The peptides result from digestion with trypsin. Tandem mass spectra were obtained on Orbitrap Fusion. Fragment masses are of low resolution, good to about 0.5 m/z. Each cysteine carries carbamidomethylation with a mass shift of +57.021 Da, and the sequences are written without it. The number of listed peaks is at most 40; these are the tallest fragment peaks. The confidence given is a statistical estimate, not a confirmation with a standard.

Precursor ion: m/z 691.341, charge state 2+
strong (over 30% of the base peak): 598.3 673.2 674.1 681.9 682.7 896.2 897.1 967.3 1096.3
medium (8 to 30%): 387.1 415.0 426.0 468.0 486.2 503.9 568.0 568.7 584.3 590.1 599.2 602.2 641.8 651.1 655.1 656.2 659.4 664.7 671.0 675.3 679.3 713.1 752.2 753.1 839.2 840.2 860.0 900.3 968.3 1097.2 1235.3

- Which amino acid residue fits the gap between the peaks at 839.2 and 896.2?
  The spacing of 57.0 matches glycine (G), whose residue mass is 57.0.

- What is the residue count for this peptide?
  The peptide is 13 residues long.

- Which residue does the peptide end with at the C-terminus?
  That is lysine (K).

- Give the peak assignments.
  503.9 y4; 651.1 y5 +F; 752.2 y6 +T; 839.2 y7 +S; 896.2 y8 +G; 967.3 y9 +A; 1096.3 y10 +E; 598.3 y11²⁺ +V; 641.8 y12²⁺ +S; 415.0 b4; 486.2 b5 +A; 1235.3 b12; 468.0 b5-H2O; 713.1 b8-H2O; 387.1 a4; 681.9 prec-H2O²⁺; 840.2 y7+i; 968.3 y9+i; 1097.2 y10+i

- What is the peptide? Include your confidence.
    VSVEAGSTFGWNK (0.99)

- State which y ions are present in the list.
  y4, y5, y6, y7, y8, y9, y10, y11 and y12.

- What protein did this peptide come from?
  transketolase (KP509_07G039000, A0A8T2UDM8), residues 691 to 703.